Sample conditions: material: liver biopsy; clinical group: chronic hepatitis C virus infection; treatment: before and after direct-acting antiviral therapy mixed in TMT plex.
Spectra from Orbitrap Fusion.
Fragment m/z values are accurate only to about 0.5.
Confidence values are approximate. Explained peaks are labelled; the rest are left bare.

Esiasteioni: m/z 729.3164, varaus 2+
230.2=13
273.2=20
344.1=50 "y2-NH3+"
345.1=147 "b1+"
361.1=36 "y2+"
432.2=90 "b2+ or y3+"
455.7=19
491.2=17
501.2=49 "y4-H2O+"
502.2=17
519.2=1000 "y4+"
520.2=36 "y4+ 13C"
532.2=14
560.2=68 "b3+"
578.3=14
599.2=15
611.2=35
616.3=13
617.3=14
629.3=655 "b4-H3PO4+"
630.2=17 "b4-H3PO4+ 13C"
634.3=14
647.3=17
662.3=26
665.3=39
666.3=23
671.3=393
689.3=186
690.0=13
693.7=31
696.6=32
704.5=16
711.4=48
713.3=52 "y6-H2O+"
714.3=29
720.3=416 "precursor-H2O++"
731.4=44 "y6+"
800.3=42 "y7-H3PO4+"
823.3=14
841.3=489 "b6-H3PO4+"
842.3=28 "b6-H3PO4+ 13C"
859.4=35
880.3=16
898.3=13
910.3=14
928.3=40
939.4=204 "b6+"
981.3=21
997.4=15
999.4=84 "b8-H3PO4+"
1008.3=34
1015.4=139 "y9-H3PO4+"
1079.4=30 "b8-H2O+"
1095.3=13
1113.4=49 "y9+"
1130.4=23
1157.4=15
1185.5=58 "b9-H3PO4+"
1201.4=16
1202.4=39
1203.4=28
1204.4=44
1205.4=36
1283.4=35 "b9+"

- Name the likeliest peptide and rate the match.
  (tmt)-DSQS(ph)PDSAWR
ID confidence: confident

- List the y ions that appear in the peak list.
  y2, y4, y6 and y9.

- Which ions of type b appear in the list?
  b1, b3, b6 and b9.

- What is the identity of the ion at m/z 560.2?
  That peak, m/z 560.2, is b3+: the first 3 residues (DSQ), charge 1+.